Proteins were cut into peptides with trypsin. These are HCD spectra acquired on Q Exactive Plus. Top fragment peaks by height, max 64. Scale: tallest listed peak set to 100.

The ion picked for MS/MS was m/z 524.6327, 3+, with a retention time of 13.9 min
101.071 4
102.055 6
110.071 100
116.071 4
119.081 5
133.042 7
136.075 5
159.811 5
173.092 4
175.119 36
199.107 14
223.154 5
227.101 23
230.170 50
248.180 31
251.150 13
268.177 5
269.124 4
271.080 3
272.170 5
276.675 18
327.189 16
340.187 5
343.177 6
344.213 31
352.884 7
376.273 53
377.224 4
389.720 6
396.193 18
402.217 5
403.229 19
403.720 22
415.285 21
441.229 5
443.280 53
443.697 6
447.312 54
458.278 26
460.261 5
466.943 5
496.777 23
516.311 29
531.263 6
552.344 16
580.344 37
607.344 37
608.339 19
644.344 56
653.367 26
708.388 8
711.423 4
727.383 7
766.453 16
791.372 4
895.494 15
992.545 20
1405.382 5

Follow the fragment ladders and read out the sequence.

The neutral mass is 1570.876 Da for the 3+ precursor at m/z 524.6327.

Stepping through the y ions from the C-terminus, beginning from water plus a proton (19.018):
y1 175.119: +156.101 = R
y3 403.229: +228.110 = perhaps D + L/I, or E + V, or M + P (order unknown)
y4 516.311: +113.082 = L/I
y5 653.367: +137.056 = H
y6 766.453: +113.086 = L/I
y7 895.494: +129.041 = E
y8 992.545: +97.051 = P
Between the last y ion and the whole peptide (MH+): 579.34 = an open gap

The b series goes from the N-terminus, and its starting value is a proton (1.007):
b1 344.213: +343.206 = N with the terminal +229.16
b2 443.280: +99.067 = V

Joining the ladders at b 443.280 and y 992.545: 137.07 = H

These singly charged ions give only part of the sequence: (tmt)-NVHPELHL[228.110]R. L = Leu or Ile.

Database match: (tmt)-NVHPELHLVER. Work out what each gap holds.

228.110 Da is VE, whose residues add up to 228.111.
Total: 1570.878 Da calculated, 1570.876 Da from the precursor.

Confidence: 99%
Identified fragments: 175.12 [y1] | 403.23 [y3] | 516.31 [y4] | 653.37 [y5] | 327.19 [y5 2+] | 766.45 [y6] | 895.49 [y7] | 992.55 [y8] | 496.78 [y8 2+] | 344.21 [b1] | 443.28 [b2] | 403.72 [b5 2+] | 460.26 [b6 2+] | 415.29 [a2] | 552.34 [a3] | 199.11 [int PE-CO] | 223.15 [int LH-CO] | 227.10 [int PE] | 251.15 [int LH] | 340.19 [int PEL] | 102.06 [imm E] | 110.07 [imm H] | 230.17 [cleaved tag]
Likely also present: (tmt)-LDADM(ox)ATC(cam)AK(tmt) (3+), giving 376.27 [y1] | 447.31 [y2] | 458.28 [b2] | 607.34 [y3] | 644.34 [b4] | 708.39 [y4] | 791.37 [b5]